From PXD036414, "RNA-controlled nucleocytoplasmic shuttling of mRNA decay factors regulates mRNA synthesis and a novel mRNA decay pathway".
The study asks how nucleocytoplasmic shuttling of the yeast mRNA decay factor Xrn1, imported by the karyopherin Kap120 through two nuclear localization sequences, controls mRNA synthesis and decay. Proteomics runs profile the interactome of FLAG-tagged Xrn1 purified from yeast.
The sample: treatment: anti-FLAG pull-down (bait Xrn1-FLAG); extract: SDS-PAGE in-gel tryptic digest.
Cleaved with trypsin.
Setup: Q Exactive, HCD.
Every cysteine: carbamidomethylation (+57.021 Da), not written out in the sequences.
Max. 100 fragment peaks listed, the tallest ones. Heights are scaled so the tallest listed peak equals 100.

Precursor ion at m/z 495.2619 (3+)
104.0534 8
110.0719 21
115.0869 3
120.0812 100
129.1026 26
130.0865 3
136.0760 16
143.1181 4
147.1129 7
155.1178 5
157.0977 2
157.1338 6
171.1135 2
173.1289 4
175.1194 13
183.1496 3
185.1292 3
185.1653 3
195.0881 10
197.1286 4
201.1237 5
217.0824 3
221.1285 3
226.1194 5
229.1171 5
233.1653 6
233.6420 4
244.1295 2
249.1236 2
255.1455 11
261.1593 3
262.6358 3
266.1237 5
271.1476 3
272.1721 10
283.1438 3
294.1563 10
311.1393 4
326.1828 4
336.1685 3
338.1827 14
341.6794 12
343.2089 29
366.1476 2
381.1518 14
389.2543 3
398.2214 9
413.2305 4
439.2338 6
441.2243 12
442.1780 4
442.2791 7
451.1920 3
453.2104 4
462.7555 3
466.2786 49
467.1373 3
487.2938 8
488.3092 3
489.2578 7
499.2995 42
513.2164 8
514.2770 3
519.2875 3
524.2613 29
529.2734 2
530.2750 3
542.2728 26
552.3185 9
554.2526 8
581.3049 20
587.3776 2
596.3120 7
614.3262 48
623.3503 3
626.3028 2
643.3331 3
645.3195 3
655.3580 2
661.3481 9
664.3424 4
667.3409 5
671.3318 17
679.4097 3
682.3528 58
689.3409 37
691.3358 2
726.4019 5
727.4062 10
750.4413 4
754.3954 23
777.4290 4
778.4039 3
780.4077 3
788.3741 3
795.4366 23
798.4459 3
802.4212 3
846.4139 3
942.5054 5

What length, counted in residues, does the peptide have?
Residues: 12.

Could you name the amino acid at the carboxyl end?
Residue: lysine (K).

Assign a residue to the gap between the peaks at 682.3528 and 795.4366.
The distance between the peaks is 113.0838, which fits the residue mass of leucine or isoleucine (L/I), 113.0841.

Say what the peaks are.
Imm-H = 110.0719 | Imm-F = 120.0812 | y(1)-H2O = 129.1026 | y(1)-NH3 = 130.0865 | Imm-Y = 136.0760 | y(1) = 147.1129 | int. GV = 157.0977 | b(2) = 195.0881 | int. TD = 217.0824 | int. FT-CO = 221.1285 | int. FL-CO = 233.1653 | y(3)^2 = 233.6420 | int. FT = 249.1236 | int. FL = 261.1593 | b(5)-H2O^2 = 262.6358 | b(3) = 294.1563 | b(6)-H2O^2 = 336.1685 | y(5)^2 = 341.6794 | y(6)^2 = 398.2214 | a(4) = 413.2305 | b(4) = 441.2243 | y(7)-H2O^2 = 462.7555 | y(3) = 466.2786 | parent-H2O^3 = 489.2578 | a(5) = 514.2770 | b(5)-H2O = 524.2613 | b(5) = 542.2728 | y(4) = 581.3049 | a(6) = 661.3481 | y(5)-H2O = 664.3424 | b(6)-H2O = 671.3318 | y(5) = 682.3528 | b(6) = 689.3409 | y(6)-H2O = 777.4290 | y(6)-NH3 = 778.4039 | y(6) = 795.4366 | b(7) = 802.4212 | y(7) = 942.5054

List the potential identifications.
HGVFTFLTDYRK
Assignment confidence: 0.99
Probable second peptide in the scan: KIFYMAIDGVAPR [z=3] - y(1) = 175.1194 | y(2) = 272.1721 | y(3) = 343.2089 | b(3) = 389.2543 | y(4) = 442.2791 | y(5) = 499.2995 | b(4) = 552.3185 | y(6) = 614.3262 | y(7) = 727.4062 | b(6) = 754.3954 | y(8) = 798.4459